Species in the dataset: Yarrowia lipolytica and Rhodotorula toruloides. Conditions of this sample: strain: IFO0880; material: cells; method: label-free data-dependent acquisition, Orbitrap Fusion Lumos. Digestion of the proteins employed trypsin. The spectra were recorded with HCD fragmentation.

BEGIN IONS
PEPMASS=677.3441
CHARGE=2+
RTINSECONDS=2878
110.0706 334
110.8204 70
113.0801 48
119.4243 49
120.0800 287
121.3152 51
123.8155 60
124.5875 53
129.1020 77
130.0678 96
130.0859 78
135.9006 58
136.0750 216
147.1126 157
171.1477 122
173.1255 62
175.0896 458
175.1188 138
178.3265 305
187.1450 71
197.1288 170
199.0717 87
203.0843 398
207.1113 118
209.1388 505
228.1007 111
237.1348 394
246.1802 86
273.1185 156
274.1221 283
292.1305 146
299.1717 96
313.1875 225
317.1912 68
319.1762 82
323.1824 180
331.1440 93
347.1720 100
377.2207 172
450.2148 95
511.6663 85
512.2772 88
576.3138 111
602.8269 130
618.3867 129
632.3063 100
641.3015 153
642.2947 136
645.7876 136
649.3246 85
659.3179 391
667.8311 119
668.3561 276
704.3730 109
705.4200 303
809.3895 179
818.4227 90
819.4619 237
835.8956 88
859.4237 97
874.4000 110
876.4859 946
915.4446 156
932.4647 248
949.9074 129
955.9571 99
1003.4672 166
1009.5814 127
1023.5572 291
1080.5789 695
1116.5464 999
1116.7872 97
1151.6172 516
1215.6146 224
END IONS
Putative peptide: MAAGFGNSSATLVK
Estimated confidence: 0.99
Next best: nothing close
Molecular formula: C58H96N16O19S | Calculated mass: 1352.6758 Da | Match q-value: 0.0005 | Species: Rhodotorula toruloides | Measured neutral mass: 1352.674 Da
Marked peaks: 120.0800 imm(F), 129.1020 y1-H2O, 130.0859 y1-NH3, 147.1126 y1, 175.0896 a2, 203.0843 b2, 246.1802 y2, 274.1221 b3, 331.1440 b4, 347.1720 int(AAGF), 512.2772 y10++, 576.3138 y12++, 602.8269 y13-H2O++, 618.3867 y6, 668.3561 precursor-H2O++, 705.4200 y7, 819.4619 y8, 876.4859 y9, 1023.5572 y10, 1080.5789 y11, 1151.6172 y12